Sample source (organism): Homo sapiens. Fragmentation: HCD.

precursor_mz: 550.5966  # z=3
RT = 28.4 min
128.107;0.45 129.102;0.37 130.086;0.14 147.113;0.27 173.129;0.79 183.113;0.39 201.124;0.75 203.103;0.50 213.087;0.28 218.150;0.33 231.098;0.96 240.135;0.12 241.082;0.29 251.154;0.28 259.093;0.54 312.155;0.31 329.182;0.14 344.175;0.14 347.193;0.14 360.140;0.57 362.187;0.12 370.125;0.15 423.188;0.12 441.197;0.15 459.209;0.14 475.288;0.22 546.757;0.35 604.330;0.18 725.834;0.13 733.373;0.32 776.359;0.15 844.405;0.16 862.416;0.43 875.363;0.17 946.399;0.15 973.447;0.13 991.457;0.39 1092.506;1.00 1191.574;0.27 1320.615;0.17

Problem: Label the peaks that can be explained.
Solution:
147.113 → y1
218.150 → y2
347.193 → y3
475.288 → y4
604.330 → y5
733.373 → y6
862.416 → y7
991.457 → y8
1092.506 → y9
546.757 → y9++
1191.574 → y10
1320.615 → y11
201.124 → b2
459.209 → b4
129.102 → y1-H2O
130.086 → y1-NH3
329.182 → y3-H2O
844.405 → y7-H2O
973.447 → y8-H2O
183.113 → b2-H2O
312.155 → b3-H2O
441.197 → b4-H2O
173.129 → a2
203.103 → internal TE-CO
213.087 → internal TE-H2O
231.098 → internal TE
241.082 → internal EE-H2O
259.093 → internal EE
360.140 → internal TEE

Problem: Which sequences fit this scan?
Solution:
  VTEEVTEEEEKEAK - 0.99

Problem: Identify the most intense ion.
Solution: The peak at m/z 1092.506 comes from y9, that is, the last 9 residues (TEEEEKEAK), charge 1+.